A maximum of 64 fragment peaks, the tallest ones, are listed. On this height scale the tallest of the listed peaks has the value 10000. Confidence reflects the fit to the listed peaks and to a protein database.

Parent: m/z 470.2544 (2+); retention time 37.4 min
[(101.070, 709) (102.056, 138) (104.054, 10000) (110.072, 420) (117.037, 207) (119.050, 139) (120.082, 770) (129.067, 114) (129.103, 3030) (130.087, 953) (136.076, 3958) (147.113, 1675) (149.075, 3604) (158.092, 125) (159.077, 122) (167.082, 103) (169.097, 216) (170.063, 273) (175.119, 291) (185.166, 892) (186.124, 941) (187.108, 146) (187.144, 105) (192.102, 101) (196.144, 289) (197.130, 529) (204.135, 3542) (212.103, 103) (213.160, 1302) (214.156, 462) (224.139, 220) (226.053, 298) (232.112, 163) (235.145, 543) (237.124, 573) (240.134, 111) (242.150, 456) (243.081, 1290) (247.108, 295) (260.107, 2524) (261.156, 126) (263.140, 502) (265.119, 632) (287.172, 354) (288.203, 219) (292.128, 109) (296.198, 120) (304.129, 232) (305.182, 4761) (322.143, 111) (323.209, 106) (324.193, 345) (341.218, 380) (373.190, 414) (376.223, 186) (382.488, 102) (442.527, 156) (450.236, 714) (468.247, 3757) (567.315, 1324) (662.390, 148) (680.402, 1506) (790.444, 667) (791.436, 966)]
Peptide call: MQLVYTGK [very high, 99%]
Chemical formula: C42H70N10O12S
Theoretical neutral mass: 938.4895 Da
Intensity explained: 84%
Protein match: Phosphoribosylaminoimidazole-succinocarboxamide synthase (purC, A0A0B7GWX3)
Neutral mass: 938.494 Da
Peak assignments: imm. Q 101.070, imm. M 104.054, y1-H2O 129.103, y1-NH3 130.087, imm. Y 136.076, y1 147.113, internal-TG 159.077, internal-LV-CO 185.166, y2-H2O 186.124, y2-NH3 187.108, y2 204.135, internal-LV 213.160, internal-QL-CO 214.156, a2 232.112, internal-VY-CO 235.145, internal-YT-CO 237.124, internal-QL 242.150, b2-NH3 243.081, internal-YT-H2O 247.108, b2 260.107, internal-VY 263.140, internal-YT 265.119, y3-H2O 287.172, internal-YTG-H2O 304.129, y3 305.182, internal-YTG 322.143, internal-QLV 341.218, b3 373.190, internal-LVY 376.223, y4-H2O 450.236, y4 468.247, y5 567.315, y6-H2O 662.390, y6 680.402, y7-H2O 790.444, y7-NH3 791.436

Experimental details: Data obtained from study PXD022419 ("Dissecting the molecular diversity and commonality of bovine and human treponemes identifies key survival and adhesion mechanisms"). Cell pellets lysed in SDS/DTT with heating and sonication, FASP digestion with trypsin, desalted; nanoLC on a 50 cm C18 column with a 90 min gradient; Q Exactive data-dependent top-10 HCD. The sample: material: cell pellet. Enzyme: trypsin. The instrument in this experiment was Q Exactive.